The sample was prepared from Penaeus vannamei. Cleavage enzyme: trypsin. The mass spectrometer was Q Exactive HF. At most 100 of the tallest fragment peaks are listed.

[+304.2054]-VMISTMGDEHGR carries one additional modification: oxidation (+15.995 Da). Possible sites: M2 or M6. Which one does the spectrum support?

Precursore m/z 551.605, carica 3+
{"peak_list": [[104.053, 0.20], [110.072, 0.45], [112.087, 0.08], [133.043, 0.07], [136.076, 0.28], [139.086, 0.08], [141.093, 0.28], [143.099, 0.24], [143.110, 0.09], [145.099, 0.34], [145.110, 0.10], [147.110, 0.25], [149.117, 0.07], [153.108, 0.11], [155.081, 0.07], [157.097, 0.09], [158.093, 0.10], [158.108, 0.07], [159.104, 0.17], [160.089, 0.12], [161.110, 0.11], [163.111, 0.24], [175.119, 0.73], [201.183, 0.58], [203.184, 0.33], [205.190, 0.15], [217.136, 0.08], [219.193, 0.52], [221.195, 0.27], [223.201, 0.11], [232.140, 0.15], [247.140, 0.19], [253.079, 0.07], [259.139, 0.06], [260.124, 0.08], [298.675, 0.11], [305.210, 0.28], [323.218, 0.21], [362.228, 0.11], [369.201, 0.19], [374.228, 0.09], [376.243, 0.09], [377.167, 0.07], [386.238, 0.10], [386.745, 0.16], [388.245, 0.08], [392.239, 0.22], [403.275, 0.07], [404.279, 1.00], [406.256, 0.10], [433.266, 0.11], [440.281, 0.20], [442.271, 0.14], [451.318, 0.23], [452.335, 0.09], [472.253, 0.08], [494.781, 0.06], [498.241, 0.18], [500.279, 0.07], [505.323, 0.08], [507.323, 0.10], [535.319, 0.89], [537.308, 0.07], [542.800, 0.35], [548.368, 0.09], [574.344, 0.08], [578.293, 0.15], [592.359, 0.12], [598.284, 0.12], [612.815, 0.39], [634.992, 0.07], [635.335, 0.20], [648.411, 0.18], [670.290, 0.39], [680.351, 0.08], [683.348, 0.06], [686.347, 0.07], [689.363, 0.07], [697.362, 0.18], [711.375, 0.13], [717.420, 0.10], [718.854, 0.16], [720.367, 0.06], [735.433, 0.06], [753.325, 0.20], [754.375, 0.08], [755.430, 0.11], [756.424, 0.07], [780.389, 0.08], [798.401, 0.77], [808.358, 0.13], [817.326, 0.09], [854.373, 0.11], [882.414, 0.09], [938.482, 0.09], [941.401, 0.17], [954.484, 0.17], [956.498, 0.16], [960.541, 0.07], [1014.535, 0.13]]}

site: M6 | peptide: [+304.2054]-VMISTM[+15.9949]GDEHGR. Modification at M6 explains b2 at 535.319, b3 at 648.411 and y7 at 817.326; modification at M2 does not.

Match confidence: 0.99
What each peak is:
| m/z | ion |
|---|---|
| 175.119 | y1 |
| 232.140 | y2 |
| 369.201 | y3 |
| 498.241 | y4 |
| 670.290 | y6 |
| 817.326 | y7 |
| 404.279 | b1 |
| 535.319 | b2 |
| 648.411 | b3 |
| 735.433 | b4 |
| 158.093 | y1-NH3 |
| 753.325 | y7-CH4SO |
| 854.373 | y8-CH4SO |
| 941.401 | y9-CH4SO |
| 717.420 | b4-H2O |
| 507.323 | a2 |
| 104.053 | immonium M |
| 110.072 | immonium H |
| 112.087 | immonium R-NH3 |
| 305.210 | cleaved tag |